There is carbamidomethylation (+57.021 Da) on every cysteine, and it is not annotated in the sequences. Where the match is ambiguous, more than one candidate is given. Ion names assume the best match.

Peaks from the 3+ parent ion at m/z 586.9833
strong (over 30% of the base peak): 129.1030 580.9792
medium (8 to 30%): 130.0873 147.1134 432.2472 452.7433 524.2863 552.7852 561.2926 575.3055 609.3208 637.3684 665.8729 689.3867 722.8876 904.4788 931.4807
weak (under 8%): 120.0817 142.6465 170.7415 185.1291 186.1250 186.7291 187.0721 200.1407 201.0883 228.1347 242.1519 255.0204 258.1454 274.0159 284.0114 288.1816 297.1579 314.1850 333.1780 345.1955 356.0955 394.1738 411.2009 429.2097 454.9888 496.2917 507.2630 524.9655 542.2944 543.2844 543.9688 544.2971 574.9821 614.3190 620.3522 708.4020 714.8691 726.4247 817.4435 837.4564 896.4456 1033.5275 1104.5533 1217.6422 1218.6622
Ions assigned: [(147.11, "y1"), (333.18, "y3"), (432.25, "y4"), (561.29, "y5"), (689.39, "y6"), (345.20, "y6^2+"), (817.44, "y7"), (904.48, "y8"), (452.74, "y8^2+"), (1033.53, "y9"), (1104.55, "y10"), (552.79, "y10^2+"), (1217.64, "y11"), (609.32, "y11^2+"), (665.87, "y12^2+"), (722.89, "y13^2+"), (543.97, "y15^3+"), (187.07, "b2"), (429.21, "b4"), (542.29, "b5"), (726.42, "b7"), (129.10, "y1-18"), (130.09, "y1-17"), (258.15, "y2-18"), (543.28, "y5-18"), (297.16, "b3-18"), (411.20, "b4-18"), (524.29, "b5-18"), (637.37, "b6-18"), (708.40, "b7-18"), (837.46, "b8-18"), (580.98, "p-18^3+"), (185.13, "LA internal"), (186.13, "GK internal"), (200.14, "NI-28 internal"), (201.09, "AE internal"), (228.13, "NI internal")]
What it could be:
  EGKNILAESQKEVGEK 0.99
Chemical formula: C74H127N21O28 | Precursor error: +6.9 ppm | Share of listed intensity explained: 83% | Protein: Myosin light chain kinase 2, skeletal/cardiac muscle (MYLK2, Q9H1R3) | Location: 195-210 | Residues whose order the peaks leave open: G14-E15

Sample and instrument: Taxonomy: Homo sapiens. MS2 fragmentation method: HCD.